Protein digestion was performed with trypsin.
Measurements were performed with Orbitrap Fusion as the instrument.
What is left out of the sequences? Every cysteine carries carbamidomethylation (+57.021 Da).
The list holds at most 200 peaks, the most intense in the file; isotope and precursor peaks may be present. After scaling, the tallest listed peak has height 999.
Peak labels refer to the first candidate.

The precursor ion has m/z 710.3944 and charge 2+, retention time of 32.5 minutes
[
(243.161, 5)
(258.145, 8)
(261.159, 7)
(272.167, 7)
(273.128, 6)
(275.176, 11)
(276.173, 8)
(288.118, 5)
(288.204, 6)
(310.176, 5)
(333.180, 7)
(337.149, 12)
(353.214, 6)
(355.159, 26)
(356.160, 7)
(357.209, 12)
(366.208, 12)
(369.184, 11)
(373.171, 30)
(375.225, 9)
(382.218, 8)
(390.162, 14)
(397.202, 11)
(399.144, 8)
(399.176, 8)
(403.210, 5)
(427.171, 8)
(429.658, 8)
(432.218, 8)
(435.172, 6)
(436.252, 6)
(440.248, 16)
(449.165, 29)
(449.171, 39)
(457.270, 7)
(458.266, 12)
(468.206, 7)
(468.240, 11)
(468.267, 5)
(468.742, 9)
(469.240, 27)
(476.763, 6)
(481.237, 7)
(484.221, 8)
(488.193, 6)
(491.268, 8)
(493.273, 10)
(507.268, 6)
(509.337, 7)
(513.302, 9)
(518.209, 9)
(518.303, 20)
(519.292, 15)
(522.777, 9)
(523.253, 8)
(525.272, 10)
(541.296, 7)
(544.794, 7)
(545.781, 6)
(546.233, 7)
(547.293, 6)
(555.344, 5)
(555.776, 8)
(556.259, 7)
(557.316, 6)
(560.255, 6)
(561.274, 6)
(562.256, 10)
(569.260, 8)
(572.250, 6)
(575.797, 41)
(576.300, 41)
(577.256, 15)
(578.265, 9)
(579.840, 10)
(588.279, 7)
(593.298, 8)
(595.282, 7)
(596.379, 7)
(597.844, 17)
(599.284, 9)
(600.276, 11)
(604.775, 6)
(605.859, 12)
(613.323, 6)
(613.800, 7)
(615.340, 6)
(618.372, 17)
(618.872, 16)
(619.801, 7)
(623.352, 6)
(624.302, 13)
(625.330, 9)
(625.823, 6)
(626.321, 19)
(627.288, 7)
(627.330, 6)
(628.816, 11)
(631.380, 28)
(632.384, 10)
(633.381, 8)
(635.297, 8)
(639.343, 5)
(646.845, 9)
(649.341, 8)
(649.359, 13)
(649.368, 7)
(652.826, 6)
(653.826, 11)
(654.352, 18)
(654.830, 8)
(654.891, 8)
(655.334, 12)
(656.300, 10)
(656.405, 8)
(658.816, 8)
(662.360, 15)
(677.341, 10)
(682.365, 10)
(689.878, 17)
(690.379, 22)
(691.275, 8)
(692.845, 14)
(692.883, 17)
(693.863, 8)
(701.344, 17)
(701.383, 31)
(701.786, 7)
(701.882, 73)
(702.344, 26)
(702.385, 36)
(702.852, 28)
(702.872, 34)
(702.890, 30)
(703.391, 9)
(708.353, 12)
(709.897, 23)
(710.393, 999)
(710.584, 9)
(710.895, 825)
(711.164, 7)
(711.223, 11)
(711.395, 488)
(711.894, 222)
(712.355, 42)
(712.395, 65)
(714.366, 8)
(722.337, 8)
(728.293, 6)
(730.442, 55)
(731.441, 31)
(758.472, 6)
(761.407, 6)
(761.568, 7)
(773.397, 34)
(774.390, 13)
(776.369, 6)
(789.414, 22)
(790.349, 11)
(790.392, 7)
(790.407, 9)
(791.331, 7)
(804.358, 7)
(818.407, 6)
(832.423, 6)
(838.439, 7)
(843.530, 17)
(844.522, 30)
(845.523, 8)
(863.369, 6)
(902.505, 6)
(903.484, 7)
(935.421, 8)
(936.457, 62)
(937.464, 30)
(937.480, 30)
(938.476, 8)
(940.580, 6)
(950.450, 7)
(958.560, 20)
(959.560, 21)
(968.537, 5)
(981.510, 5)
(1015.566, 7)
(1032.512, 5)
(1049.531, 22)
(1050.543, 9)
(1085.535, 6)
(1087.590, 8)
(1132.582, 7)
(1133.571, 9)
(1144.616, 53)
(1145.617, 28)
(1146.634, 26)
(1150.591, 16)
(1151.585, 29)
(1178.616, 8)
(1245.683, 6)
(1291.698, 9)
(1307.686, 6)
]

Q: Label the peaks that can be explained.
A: 276.173 b2, 288.204 y2, 357.209 y6-NH3(2+), 449.165 int(FGED), 457.270 int(ITEI), 493.273 b9-H2O(2+), 518.303 y4, 577.256 b5, 578.265 b5 isotope, 623.352 b11(2+), 631.380 y5, 632.384 y5 isotope, 701.383 precursor-H2O(2+), 701.882 precursor-NH3(2+), 702.385 precursor-NH3(2+) isotope, 702.890 precursor-NH3(2+) 2nd isotope, 703.391 precursor-NH3(2+) 3rd isotope, 710.393 precursor(2+), 710.895 precursor(2+) isotope, 711.395 precursor(2+) 2nd isotope, 711.894 precursor(2+) 3rd isotope, 730.442 y6, 731.441 y6 isotope, 789.414 b7, 843.530 y7, 902.505 b8, 958.560 y8, 959.560 y8 isotope, 1087.590 y9, 1132.582 b10, 1144.616 y10, 1145.617 y10 isotope, 1245.683 b11, 1291.698 y11

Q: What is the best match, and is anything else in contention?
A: KFGEDIVITEIR
Reliability: 0.99

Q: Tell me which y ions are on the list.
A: y2, y4, y5, y6, y7, y8, y9, y10 and y11.